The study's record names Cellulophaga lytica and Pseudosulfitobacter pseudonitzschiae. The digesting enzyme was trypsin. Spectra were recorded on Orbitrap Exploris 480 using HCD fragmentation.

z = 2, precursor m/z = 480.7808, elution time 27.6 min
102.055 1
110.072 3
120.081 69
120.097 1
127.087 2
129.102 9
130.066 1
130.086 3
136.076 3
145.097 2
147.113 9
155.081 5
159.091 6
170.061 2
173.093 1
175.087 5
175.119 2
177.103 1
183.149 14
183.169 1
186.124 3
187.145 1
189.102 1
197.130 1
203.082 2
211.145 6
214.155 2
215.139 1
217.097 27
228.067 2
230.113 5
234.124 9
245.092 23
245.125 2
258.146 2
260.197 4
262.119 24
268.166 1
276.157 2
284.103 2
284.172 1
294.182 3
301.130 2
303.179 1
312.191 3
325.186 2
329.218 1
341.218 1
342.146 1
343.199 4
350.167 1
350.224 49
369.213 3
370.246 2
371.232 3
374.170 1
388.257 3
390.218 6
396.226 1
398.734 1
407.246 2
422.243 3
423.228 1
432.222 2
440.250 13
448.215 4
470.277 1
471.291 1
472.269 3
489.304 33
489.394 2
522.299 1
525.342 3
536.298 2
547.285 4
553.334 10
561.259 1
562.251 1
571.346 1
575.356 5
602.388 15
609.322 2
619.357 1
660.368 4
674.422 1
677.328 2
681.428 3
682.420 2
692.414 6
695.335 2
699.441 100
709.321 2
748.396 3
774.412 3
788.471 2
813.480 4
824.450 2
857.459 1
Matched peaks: 147.113 y1, 260.197 y2, 388.257 y3, 489.304 y4, 602.388 y5, 699.441 y6, 350.224 y6²⁺, 813.480 y7, 407.246 y7²⁺, 262.119 b2, 129.102 y1-H2O, 130.086 y1-NH3, 370.246 y3-H2O, 371.232 y3-NH3, 471.291 y4-H2O, 681.428 y6-H2O, 682.420 y6-NH3, 341.218 y6-H2O²⁺, 398.734 y7-NH3²⁺, 245.092 b2-NH3, 342.146 b3-NH3, 234.124 a2, 472.269 parent-NH3²⁺, 183.149 int(PI-CO), 187.145 int(IT-CO), 197.130 int(IT-H2O), 211.145 int(PI), 215.139 int(IT), 230.113 int(TQ), 294.182 int(PIT-H2O), 312.191 int(PIT), 325.186 int(NPI), 343.199 int(ITQ), 440.250 int(PITQ), 553.334 int(PITQL), 120.081 immonium F
Sequence: FNPITQLK (99%)
PTMs: none | Molecular formula: C45H73N11O12 | Calculated mass: 959.5440 Da | Intensity explained: 73% | Bonds covered: 7 of 7 | Protein's organism: Cellulophaga lytica | Measured neutral mass: 959.547 Da | Termini: one end was not made by the enzyme